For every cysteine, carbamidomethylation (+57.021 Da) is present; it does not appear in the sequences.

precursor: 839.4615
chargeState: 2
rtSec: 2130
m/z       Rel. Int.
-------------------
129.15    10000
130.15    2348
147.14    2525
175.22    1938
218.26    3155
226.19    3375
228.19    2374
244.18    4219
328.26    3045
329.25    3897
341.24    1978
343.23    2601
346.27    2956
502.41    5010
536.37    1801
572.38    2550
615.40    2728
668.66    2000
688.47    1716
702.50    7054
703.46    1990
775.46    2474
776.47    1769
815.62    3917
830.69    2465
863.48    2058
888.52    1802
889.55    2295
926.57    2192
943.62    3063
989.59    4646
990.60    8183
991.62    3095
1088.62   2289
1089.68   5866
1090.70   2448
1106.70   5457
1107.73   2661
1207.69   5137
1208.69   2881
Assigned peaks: 147.14 -> y1 | 218.26 -> y2 | 346.27 -> y3 | 502.41 -> y5 | 615.40 -> y6 | 702.50 -> y7 | 815.62 -> y8 | 943.62 -> y9 | 1106.70 -> y10 | 1207.69 -> y11 | 668.66 -> y12^2 | 228.19 -> b2 | 343.23 -> b3 | 572.38 -> b5 | 863.48 -> b7 | 129.15 -> y1-18 | 328.26 -> y3-18 | 329.25 -> y3-17 | 926.57 -> y9-17 | 1088.62 -> y10-18 | 1089.68 -> y10-17 | 830.69 -> parent-18^2 | 703.46 -> y7 M+1 | 1090.70 -> y10-17 M+1 | 1107.73 -> y10 M+1 | 1208.69 -> y11 M+1
Likeliest peptide: INDKTYQISLGVQAK
ID confidence: 99%
Modified residues: none | Backbone bonds with an ion: 12 of 14 | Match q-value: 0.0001 | Organism: Exaiptasia diaphana | Residues the ladder does not order: I1-N2, G11-V12

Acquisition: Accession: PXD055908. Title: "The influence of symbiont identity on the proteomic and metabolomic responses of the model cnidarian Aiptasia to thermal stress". Sample organism: Exaiptasia diaphana. Recorded for this sample: material: host tissue fraction (symbionts removed). Digestion enzyme: trypsin. The mass spectrometer used was Orbitrap Fusion Lumos, with HCD as the fragmentation method. Fragment m/z values are accurate only to about 0.5.